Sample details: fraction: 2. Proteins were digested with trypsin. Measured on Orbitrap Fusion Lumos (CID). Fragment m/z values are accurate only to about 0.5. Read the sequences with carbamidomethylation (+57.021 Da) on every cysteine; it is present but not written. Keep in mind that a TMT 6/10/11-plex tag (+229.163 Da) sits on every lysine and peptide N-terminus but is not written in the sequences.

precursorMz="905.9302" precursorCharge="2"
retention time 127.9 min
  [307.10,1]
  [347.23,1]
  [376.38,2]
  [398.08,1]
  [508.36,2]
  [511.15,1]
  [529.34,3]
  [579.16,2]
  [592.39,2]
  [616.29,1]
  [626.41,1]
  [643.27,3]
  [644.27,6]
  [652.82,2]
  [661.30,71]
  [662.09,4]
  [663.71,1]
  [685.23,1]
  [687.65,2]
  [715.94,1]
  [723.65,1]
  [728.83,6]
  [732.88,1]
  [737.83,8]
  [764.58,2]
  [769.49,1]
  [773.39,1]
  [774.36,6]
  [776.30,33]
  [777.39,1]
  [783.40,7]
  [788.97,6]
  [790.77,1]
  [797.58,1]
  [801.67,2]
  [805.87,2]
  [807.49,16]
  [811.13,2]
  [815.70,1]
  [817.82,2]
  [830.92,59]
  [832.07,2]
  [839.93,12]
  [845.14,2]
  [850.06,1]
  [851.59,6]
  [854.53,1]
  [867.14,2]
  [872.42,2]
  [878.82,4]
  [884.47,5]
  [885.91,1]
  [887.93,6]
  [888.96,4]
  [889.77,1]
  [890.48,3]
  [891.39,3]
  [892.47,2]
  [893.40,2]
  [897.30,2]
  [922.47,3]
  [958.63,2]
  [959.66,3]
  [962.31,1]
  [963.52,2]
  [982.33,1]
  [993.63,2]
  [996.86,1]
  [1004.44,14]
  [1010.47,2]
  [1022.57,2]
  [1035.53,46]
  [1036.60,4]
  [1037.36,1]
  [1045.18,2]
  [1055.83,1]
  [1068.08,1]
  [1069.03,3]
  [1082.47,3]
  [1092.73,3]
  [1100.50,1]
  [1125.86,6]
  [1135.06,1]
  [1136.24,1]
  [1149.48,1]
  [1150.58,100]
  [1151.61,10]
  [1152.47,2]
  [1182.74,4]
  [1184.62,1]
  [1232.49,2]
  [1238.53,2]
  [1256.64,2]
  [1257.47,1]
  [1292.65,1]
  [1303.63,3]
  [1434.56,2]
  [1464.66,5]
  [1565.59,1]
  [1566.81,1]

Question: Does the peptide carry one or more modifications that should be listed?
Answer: No, nothing to report.

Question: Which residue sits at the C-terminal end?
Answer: N (asparagine).

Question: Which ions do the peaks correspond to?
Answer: 508.36: b2 | 643.27: y6-H2O | 644.27: y6-NH3 | 661.30: y6 | 776.30: y7 | 777.39: y7 iso1 | 807.49: b5 | 922.47: b6 | 1004.44: y9 | 1035.53: b7 | 1036.60: b7 iso1 | 1150.58: b8 | 1151.61: b8 iso1 | 1303.63: y12 | 1464.66: b11

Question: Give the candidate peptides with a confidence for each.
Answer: FMADIDLDPGCTLN 0.99

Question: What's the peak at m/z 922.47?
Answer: Ion b6 is the peak at m/z 922.47: the first 6 residues (FMADID), charge 1+.